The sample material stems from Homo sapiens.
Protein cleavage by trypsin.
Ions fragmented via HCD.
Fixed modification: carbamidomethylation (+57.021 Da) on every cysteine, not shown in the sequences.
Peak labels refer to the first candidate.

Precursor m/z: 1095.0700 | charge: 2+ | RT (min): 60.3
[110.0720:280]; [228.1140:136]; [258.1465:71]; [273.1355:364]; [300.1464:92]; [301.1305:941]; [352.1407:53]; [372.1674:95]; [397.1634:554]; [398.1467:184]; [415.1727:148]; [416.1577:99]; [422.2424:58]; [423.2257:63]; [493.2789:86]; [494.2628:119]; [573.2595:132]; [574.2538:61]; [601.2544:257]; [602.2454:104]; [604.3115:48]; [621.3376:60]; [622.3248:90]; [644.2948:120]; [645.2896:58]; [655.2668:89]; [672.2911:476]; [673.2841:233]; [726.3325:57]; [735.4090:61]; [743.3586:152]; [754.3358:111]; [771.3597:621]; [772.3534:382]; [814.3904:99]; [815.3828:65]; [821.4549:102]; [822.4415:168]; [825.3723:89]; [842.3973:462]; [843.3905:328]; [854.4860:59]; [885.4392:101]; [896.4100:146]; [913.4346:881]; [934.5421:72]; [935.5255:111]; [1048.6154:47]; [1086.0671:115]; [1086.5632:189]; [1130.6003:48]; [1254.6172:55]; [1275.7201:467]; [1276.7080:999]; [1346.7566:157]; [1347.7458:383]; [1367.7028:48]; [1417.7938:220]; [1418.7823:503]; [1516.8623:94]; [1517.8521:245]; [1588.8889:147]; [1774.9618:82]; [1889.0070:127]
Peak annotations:
422.2424: y3
493.2789: y4
622.3248: y5
735.4090: y6
822.4415: y7
935.5255: y8
1048.6154: y9
1276.7080: y11
1347.7458: y12
1418.7823: y13
1517.8521: y14
1588.8889: y15
1774.9618: y16
1889.0070: y17
301.1305: b2
415.1727: b3
601.2544: b4
672.2911: b5
771.3597: b6
842.3973: b7
913.4346: b8
1254.6172: b11
1367.7028: b12
258.1465: y2-NH3
397.1634: b3-H2O
398.1467: b3-NH3
655.2668: b5-NH3
754.3358: b6-NH3
825.3723: b7-NH3
896.4100: b8-NH3
273.1355: a2
573.2595: a4
644.2948: a5
885.4392: a8
1086.0671: precursor-H2O^2+
1086.5632: precursor-NH3^2+
372.1674: internal-NWA
110.0720: imm H
Top candidate: HYNWAVAAPMILSLQ[Deamidated]AFQK
Estimated confidence: uncertain, 60%
Alternative assignments: HYNWAVAAPMILSLQAFQ[Deamidated]K (uncertain, 40%)
From protein: Phosphatidate phosphatase LPIN3 (LPIN3, Q9BQK8)
Location: 487-505
Taxon: Homo sapiens
Observed mass: 2188.125 Da